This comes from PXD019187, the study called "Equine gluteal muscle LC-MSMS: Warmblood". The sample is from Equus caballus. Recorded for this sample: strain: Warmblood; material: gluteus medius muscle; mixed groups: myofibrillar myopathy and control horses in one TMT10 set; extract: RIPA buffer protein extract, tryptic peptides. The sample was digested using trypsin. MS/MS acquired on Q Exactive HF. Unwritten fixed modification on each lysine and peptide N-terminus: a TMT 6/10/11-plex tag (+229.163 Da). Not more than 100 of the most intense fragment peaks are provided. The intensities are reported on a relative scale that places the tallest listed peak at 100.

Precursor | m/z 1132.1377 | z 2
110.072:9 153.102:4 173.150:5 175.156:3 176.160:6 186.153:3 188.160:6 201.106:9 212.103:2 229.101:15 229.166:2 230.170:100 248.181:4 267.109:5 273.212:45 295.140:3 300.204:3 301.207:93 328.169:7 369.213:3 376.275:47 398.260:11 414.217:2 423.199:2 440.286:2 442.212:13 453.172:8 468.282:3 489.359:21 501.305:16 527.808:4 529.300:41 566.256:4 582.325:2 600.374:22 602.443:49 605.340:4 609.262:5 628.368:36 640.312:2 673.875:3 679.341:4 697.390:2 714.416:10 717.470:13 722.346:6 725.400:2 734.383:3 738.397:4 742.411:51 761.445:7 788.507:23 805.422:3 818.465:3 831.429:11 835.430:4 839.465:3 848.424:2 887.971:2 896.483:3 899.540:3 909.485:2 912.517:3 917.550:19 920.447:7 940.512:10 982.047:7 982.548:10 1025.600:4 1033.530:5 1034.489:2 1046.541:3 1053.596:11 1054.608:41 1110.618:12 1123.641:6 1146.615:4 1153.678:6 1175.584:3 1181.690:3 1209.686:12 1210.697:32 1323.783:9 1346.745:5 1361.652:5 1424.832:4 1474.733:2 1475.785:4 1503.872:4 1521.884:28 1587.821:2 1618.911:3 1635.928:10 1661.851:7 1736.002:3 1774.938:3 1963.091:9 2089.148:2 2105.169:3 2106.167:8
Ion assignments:
376.275	y1
489.359	y2
602.443	y3
717.470	y4
788.507	y5
917.550	y6
1054.608	y7
1153.678	y8
1210.697	y9
1323.783	y10
1424.832	y11
1521.884	y12
761.445	y12^2
1635.928	y13
818.465	y13^2
1963.091	y16
982.047	y16^2
301.207	b1
398.260	b2
529.300	b3
628.368	b4
742.411	b5
839.465	b6
940.512	b7
1053.596	b8
1110.618	b9
1209.686	b10
1346.745	b11
673.875	b11^2
1475.785	b12
738.397	b12^2
1661.851	b14
831.429	b14^2
1774.938	b15
887.971	b15^2
899.540	y6-H2O
1503.872	y12-H2O
1618.911	y13-NH3
273.212	a1
501.305	a3
600.374	a4
714.416	a5
912.517	a7
1025.600	a8
1181.690	a10
1123.641	prec-NH3^2
201.106	internal PM-CO
212.103	internal NP
229.101	internal PM
267.109	internal HE
328.169	internal PMV
369.213	internal PTLG
423.199	internal GVHE
442.212	internal PMVN
453.172	internal HEAD
468.282	internal PTLGV
605.340	internal PTLGVH
640.312	internal PMVNPT
110.072	H immonium
230.170	cleaved tag
982.548	y16^2 13C
Peptide: APMVNPTLGVHEADLLK
Probability correct: 99%
Modifications: only the fixed ones; Precursor error: -9.0 ppm; Bond coverage: 16 of 16; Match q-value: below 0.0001; Protein: NAD(P) transhydrogenase, mitochondrial (NNT, A0A3Q2HMT7); Protein positions: 132-148; Protein's organism: Equus caballus; Order taken from the database: none